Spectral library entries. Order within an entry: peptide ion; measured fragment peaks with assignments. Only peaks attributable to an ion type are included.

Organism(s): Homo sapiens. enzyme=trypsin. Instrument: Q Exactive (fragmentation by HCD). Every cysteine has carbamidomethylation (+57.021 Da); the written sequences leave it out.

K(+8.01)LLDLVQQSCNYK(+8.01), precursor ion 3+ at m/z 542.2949
101.071=806 [imm Q]
133.043=94 [imm C(cam)]
136.076=710 [imm Y]
137.116=562 [y1-H2O]
155.127=255 [y1]
222.205=49 [a2]
318.187=345 [y2]
335.289=57 [a3]
342.200=385 [internal LLD]
345.273=57 [b3-H2O]
362.113=86 [internal SCN]
363.283=177 [b3]
415.207=142 [y3-NH3]
432.233=223 [y3]
441.267=60 [internal LDLV]
455.285=57 [internal LLDL]
459.205=190 [y7-H2O^2]
460.296=211 [b4-H2O]
478.312=378 [b4]
563.402=220 [a5]
591.394=1000 [b5]
592.263=173 [y4]
679.291=517 [y5]
690.461=314 [b6]
789.333=79 [y6-H2O]
790.337=294 [y6-NH3]
807.355=171 [y6]
918.387=277 [y7-NH3]
935.410=79 [y7]
Match confidence: almost certain

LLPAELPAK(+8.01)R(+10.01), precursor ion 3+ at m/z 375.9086
102.055=31 [imm E]
141.102=589 [internal PA-CO]
167.116=10 [y1-H2O]
169.097=574 [internal PA]
173.092=88 [internal AE-CO]
183.148=16 [internal LP-CO]
185.127=403 [y1]
199.180=813 [a2]
201.086=207 [internal AE]
208.153=34 [internal AK(+8.01)]
211.143=17 [internal LP]
215.138=61 [internal EL-CO]
227.175=120 [b2]
243.134=33 [internal EL]
245.166=166 [y4^2]
280.129=12 [internal PAE-H2O]
282.180=14 [internal LPA]
298.139=516 [internal PAE]
300.518=208 [y8^3]
301.708=82 [y5^2]
305.205=78 [internal PAK(+8.01)]
314.170=45 [internal AEL]
321.236=71 [y2]
357.224=31 [y6-H2O^2]
366.230=20 [y6^2]
392.272=143 [y3]
401.747=113 [y7^2]
411.223=115 [internal LPAE]
450.274=117 [y8^2]
471.302=145 [b9^2]
489.325=1000 [y4]
602.408=387 [y5]
713.437=55 [y6-H2O]
731.450=391 [y6]
802.487=483 [y7]
Match confidence: almost certain

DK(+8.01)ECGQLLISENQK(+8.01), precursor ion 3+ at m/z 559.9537
101.071=232 [imm Q]
102.055=163 [imm E]
133.043=75 [imm C(cam)]
137.116=468 [y1-H2O]
155.127=111 [y1]
234.133=80 [b2-H2O]
252.143=62 [b2]
265.176=88 [y2-H2O]
266.158=255 [y2-NH3]
283.185=110 [y2]
331.124=90 [internal SEN]
346.115=122 [internal CGQ]
363.174=197 [b3-H2O]
363.653=79 [b6^2]
380.202=138 [y3-NH3]
381.184=72 [b3]
397.228=298 [y3]
420.192=56 [b7^2]
459.186=88 [internal SENQ]
508.259=67 [y4-H2O]
526.271=167 [y4]
533.279=66 [b9^2]
541.208=64 [b4]
595.288=52 [y5-H2O]
596.277=85 [y5-NH3]
613.301=1000 [y5]
709.259=177 [b6-NH3]
726.290=198 [b6]
726.387=670 [y6]
811.383=80 [a7]
821.356=70 [b7-H2O]
822.345=104 [b7-NH3]
839.380=271 [b7]
952.472=94 [b8]
Match confidence: almost certain

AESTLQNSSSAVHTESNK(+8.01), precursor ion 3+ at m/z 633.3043
101.071=189 [imm Q]
102.055=306 [imm E]
110.072=268 [imm H]
137.116=1000 [y1-H2O]
155.128=173 [y1]
173.092=804 [a2]
201.087=674 [b2]
269.170=71 [y2]
270.108=104 [b3-H2O]
288.119=76 [b3]
356.202=146 [y3]
362.179=93 [y6^2]
371.157=138 [b4-H2O]
485.243=92 [y4]
534.261=68 [y10^2]
577.778=84 [y11^2]
586.292=210 [y5]
626.293=78 [y12-NH3^2]
689.822=147 [y13-H2O^2]
690.312=220 [y13-NH3^2]
705.340=103 [y6-H2O]
723.349=344 [y6]
822.417=103 [y7]
893.458=95 [y8]
980.479=109 [y9]
1067.520=130 [y10]
1154.547=121 [y11]
1268.594=149 [y12]
Match confidence: almost certain